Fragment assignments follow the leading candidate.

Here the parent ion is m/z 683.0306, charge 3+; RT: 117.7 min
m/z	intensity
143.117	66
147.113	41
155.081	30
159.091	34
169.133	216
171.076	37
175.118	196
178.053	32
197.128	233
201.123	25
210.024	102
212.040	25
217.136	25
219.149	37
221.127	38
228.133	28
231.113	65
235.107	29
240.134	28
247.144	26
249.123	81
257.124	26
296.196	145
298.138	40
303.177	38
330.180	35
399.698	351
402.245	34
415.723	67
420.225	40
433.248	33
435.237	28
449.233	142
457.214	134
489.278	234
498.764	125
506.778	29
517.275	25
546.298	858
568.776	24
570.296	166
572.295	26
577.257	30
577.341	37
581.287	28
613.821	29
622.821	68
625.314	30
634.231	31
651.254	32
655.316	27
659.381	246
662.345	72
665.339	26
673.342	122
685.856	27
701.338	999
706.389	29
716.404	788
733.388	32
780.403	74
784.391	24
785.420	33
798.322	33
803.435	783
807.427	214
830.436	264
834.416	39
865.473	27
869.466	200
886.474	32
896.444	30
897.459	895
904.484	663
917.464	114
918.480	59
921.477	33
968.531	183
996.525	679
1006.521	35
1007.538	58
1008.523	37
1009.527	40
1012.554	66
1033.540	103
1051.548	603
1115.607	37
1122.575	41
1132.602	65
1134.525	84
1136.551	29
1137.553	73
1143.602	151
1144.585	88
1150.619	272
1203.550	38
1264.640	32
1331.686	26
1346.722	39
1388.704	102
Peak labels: {"175.12": "y1+", "303.18": "y2+", "402.25": "y3+", "489.28": "y4+", "546.30": "y5+", "659.38": "y6+", "716.40": "y7+", "803.44": "y8+", "904.48": "y9+", "1051.55": "y10+", "1150.62": "y11+", "1346.72": "y13+", "457.21": "b5+", "570.30": "b6+", "701.34": "b7+", "399.70": "b8++", "897.46": "b9+", "449.23": "b9++", "996.53": "b10+", "498.76": "b10++", "1143.60": "b11+", "572.30": "b11++", "622.82": "b12++", "1331.69": "b13+", "1388.70": "b14+", "785.42": "y8-H2O+", "886.47": "y9-H2O+", "1033.54": "y10-H2O+", "517.28": "y10-H2O++", "1132.60": "y11-H2O+", "613.82": "b12-H2O++", "673.34": "a7+", "869.47": "a9+", "968.53": "a10+", "169.13": "internal PV-CO", "197.13": "internal PV", "219.15": "internal VF-CO", "221.13": "internal FT-CO", "228.13": "internal VQ", "231.11": "internal FT-H2O", "247.14": "internal VF", "249.12": "internal FT", "296.20": "internal PVV"}
Candidate: GRGADLMPVVFTSGIGSVQR
Estimated probability: 99%
PTMs: none
Calculated monoisotopic mass: 2046.0680 Da
Precursor mass error: +0.9 ppm
Matched intensity: 79%
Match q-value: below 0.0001
Protein: Pyochelin synthetase PchF (pchF, Q9HWG4)
Position in protein: 403-422
Protein's organism: Pseudomonas aeruginosa
Measured neutral mass: 2046.070 Da
Order not shown by the fragments: G1-D5

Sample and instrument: organism=Pseudomonas aeruginosa PAO1. Sample conditions: strain: PAO1; material: cell lysate; medium: iron-starvation medium. The peptides result from digestion with trypsin. Data acquired on Q Exactive.